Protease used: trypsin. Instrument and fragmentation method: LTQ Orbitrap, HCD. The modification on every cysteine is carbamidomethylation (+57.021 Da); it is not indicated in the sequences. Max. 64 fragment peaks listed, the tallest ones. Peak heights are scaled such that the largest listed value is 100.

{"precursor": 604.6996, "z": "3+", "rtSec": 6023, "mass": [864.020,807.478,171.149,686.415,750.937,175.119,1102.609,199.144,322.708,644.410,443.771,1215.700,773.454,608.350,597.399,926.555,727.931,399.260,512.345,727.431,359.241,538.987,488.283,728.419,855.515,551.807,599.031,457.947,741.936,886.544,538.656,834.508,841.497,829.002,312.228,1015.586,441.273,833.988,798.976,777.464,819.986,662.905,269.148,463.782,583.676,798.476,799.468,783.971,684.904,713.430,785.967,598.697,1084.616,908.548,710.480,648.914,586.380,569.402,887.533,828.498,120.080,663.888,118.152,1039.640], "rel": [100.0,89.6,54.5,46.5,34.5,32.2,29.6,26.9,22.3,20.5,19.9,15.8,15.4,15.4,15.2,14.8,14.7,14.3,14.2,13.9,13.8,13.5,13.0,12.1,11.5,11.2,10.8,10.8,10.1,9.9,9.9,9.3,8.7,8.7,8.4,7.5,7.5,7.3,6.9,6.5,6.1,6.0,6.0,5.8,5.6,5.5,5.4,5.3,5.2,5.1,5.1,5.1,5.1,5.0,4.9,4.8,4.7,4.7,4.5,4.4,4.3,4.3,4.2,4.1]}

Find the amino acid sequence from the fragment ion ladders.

Precursor m/z 604.6996 at 3+ works out to 1811.077 Da neutral mass.

Stepping through the y ions from the C-terminus, beginning from water plus a proton (19.018):
y1 175.119: +156.101 = R
y3 359.241: +184.122 = a gap that may be A + L/I (this step gives no order)
y4 488.283: +129.042 = E
y5 644.410: +156.127 = K(+28.03)
y6 773.454: +129.044 = E
y7 886.544: +113.090 = L/I
y8 1015.586: +129.042 = E
y9 1102.609: +87.023 = S
y10 1215.700: +113.091 = L/I
What is left from the last y ion to MH+: 596.38 = a gap (residues unknown)

The b series goes from the N-terminus, and its starting value is a proton (1.007):
b2 199.144: +198.137 = a gap consistent with V + V
b3 312.228: +113.084 = L/I
b4 441.273: +129.045 = E
b5 597.399: +156.126 = K(+28.03)
b6 710.480: +113.081 = L/I
b8 926.555: +216.075 = a gap that may be D + T, or E + S (this step gives no order)
b9 1039.640: +113.085 = L/I

That gives [gap 198.137]LEK[Dimethyl]LSELEK[Dimethyl]E[gap 184.122]R; these steps do not settle the rest. I and L are not distinguished.

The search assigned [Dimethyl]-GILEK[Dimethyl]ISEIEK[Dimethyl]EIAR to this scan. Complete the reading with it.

[Dimethyl]-GI weighs 198.137, for the gap of 198.137.
IA weighs 184.121, for the gap of 184.122.
The peptide's calculated mass is 1811.077 Da.

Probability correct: 90%
Peak annotations: a2 171.15 | y1 175.12 | b2 199.14 | b3 312.23 | y5 2+ 322.71 | y3 359.24 | b7 2+ 399.26 | b4 441.27 | y7 2+ 443.77 | b8 2+ 463.78 | y4 488.28 | int. ILEK[Dimethyl] 512.35 | y13 3+ 538.66 | y13 3+ isotope 538.99 | y9 2+ 551.81 | a5 569.40 | b5 597.40 | parent-H2O 3+ 598.70 | parent-NH3 3+ 599.03 | y10 2+ 608.35 | y5 644.41 | b11 2+ 662.91 | y11 2+ 686.42 | b6 710.48 | b12 2+ 727.43 | b12 2+ isotope 727.93 | y12-H2O 2+ 741.94 | y12 2+ 750.94 | y6 773.45 | b13 2+ 783.97 | y13-H2O 2+ 798.48 | y13-H2O 2+ isotope 798.98 | y13 2+ 807.48 | y14-NH3 2+ 855.52 | y14 2+ 864.02 | y7 886.54 | b8-H2O 908.55 | b8 926.56 | y8 1015.59 | b9 1039.64 | y9 1102.61 | y10 1215.70